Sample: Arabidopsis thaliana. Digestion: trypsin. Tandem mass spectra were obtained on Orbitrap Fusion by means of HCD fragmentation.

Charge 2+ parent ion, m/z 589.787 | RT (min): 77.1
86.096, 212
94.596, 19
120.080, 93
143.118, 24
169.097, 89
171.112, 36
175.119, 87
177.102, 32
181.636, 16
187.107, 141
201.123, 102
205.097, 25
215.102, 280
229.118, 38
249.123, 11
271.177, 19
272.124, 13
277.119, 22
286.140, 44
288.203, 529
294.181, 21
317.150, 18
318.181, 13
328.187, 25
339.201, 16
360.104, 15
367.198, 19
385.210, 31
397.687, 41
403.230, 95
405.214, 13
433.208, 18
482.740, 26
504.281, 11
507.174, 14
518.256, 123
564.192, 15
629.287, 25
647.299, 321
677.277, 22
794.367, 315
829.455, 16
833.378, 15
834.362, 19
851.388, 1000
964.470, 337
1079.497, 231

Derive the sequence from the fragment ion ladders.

The neutral mass of the precursor (m/z 589.787, 2+) is 1177.559 Da.

y ladder from the C-terminus, baseline water + proton = 19.018:
y1 175.119: +156.101 = R
y2 288.203: +113.084 = L/I
y3 403.230: +115.027 = D
y4 518.256: +115.026 = D
y5 647.299: +129.043 = E
y6 794.367: +147.068 = F
y7 851.388: +57.021 = G
y8 964.470: +113.082 = L/I
y9 1079.497: +115.027 = D
End of the y ladder to MH+: 99.07 = V

The b series is read from the N-terminus and starts from a proton (1.007):
b2 215.102: +214.095 = a gap that may be D + V (this step gives no order)
b3 328.187: +113.085 = L/I
b4 385.210: +57.023 = G

Assigned peptide VDLGFEDDIR, theoretical mass 1177.562 Da. Note that the steps do not separate L from I.

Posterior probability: 99%
Ions assigned: 86.096 (immonium L/I); 120.080 (immonium F); 143.118 (LG-CO internal); 171.112 (LG internal); 175.119 (y1); 177.102 (GF-CO internal); 187.107 (a2); 201.123 (DL-CO internal); 205.097 (GF internal); 215.102 (b2); 229.118 (DL internal); 249.123 (FE-CO internal); 271.177 (y2-NH3); 277.119 (FE internal); 286.140 (DLG internal); 288.203 (y2); 318.181 (LGF internal); 328.187 (b3); 360.104 (EDD internal); 367.198 (b4-H2O); 385.210 (b4); 397.687 (y6++); 403.230 (y3); 433.208 (DLGF internal); 482.740 (y8++); 507.174 (FEDD internal); 518.256 (y4); 629.287 (y5-H2O); 647.299 (y5); 794.367 (y6); 833.378 (y7-H2O); 834.362 (y7-NH3); 851.388 (y7); 964.470 (y8); 1079.497 (y9)